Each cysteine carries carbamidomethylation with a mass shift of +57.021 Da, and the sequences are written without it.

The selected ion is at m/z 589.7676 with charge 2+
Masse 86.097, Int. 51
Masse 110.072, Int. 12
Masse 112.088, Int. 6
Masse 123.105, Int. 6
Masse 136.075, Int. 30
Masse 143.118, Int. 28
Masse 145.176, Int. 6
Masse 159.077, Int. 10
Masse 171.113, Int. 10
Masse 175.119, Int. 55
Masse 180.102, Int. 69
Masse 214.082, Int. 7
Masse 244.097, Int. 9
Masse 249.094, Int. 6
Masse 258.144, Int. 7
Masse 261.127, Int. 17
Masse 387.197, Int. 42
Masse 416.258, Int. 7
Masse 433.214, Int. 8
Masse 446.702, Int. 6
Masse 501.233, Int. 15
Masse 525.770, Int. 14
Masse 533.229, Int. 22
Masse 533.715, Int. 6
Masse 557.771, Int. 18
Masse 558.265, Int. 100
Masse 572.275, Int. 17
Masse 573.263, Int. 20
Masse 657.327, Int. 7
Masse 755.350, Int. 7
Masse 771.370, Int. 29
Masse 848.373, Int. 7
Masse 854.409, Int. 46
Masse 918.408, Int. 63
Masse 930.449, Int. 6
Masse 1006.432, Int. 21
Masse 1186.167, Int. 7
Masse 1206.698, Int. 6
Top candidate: IM[Oxidation]M[Oxidation]NVGNPDR
Match confidence: confident
Modifications: oxidation on M2 and oxidation on M3
Elemental formula: C46H79N15O17S2
Theoretical neutral mass: 1177.5220 Da
Error: -1.1 ppm
Intensity explained: 59%
Cleavages seen: 8 of 9
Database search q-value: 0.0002
Organism: Pseudomonas aeruginosa
Order not shown by the fragments: P8-D9
Interpreted peaks: 175.119 is y(1), 387.197 is y(3), 501.233 is y(4), 558.265 is y(5), 657.327 is y(6), 771.370 is y(7), 918.408 is y(8), 533.229 is y(9)++, 261.127 is b(2), 854.409 is y(8)-CH4SO, 557.771 is p-CH4SO++, 86.097 is immonium L/I, 112.088 is immonium R-NH3

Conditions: The sample material stems from Pseudomonas aeruginosa BWHPSA046. Sample conditions: strain: PAO1; material: total cell lysate; extract: streptavidin enrichment of desthiobiotin-clicked proteins. Protein digestion was performed with trypsin. Acquired on Q Exactive Plus. Where isotope peaks gave a fragment's charge, it was converted to its singly charged m/z.